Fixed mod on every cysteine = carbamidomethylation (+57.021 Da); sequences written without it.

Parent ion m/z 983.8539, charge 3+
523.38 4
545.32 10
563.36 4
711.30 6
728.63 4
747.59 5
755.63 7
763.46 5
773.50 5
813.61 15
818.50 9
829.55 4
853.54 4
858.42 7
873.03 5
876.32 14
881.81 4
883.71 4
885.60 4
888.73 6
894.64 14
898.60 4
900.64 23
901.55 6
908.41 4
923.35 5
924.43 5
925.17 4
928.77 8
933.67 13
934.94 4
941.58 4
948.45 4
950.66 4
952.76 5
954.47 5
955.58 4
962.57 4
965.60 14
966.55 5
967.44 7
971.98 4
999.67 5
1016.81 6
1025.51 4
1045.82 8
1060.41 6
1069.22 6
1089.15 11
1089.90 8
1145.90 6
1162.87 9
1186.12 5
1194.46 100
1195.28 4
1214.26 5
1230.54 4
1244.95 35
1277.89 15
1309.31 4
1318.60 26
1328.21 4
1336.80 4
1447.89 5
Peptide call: AGGEFTPLSVSGASLKGIDYVSPVASAQIK [99%]
Molecular formula: C132H213N33O43
Calculated monoisotopic mass: 2948.5495 Da
Matched intensity: 56%
Bonds covered: 13 of 29
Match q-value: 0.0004
Protein: 3-phosphoshikimate 1-carboxyvinyltransferase (aroA, P20691)
Location: 139-168
Peak assignments:
523.38 4 unassigned
545.32 10 b6-H2O
563.36 4 b6
711.30 6 unassigned
728.63 4 unassigned
747.59 5 unassigned
755.63 7 unassigned
763.46 5 unassigned
773.50 5 b8
813.61 15 y8
818.50 9 unassigned
829.55 4 unassigned
853.54 4 unassigned
858.42 7 unassigned
873.03 5 unassigned
876.32 14 unassigned
881.81 4 unassigned
883.71 4 unassigned
885.60 4 unassigned
888.73 6 y17++
894.64 14 b19++
898.60 4 unassigned
900.64 23 y9
901.55 6 y9 isotope
908.41 4 unassigned
923.35 5 unassigned
924.43 5 unassigned
925.17 4 unassigned
928.77 8 unassigned
933.67 13 unassigned
934.94 4 unassigned
941.58 4 unassigned
948.45 4 unassigned
950.66 4 unassigned
952.76 5 y19++
954.47 5 unassigned
955.58 4 unassigned
962.57 4 unassigned
965.60 14 unassigned
966.55 5 unassigned
967.44 7 unassigned
971.98 4 unassigned
999.67 5 y10
1016.81 6 unassigned
1025.51 4 unassigned
1045.82 8 y21++
1060.41 6 unassigned
1069.22 6 b22++
1089.15 11 y22++
1089.90 8 unassigned
1145.90 6 unassigned
1162.87 9 y11
1186.12 5 unassigned
1194.46 100 y24++
1195.28 4 unassigned
1214.26 5 unassigned
1230.54 4 unassigned
1244.95 35 y25++
1277.89 15 y12
1309.31 4 unassigned
1318.60 26 y26++
1328.21 4 unassigned
1336.80 4 unassigned
1447.89 5 y14

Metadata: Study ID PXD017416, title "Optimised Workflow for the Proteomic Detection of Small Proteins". Sample: Bacillus subtilis subsp. subtilis str. 168. Recorded for this sample: strain: 168 trp+; material: cells (intracellular proteins); extract: Arg-C digest; method: LTQ Orbitrap Elite, CID. Fragmentation: CID. The fragment scans are low resolution (about ±0.5 m/z).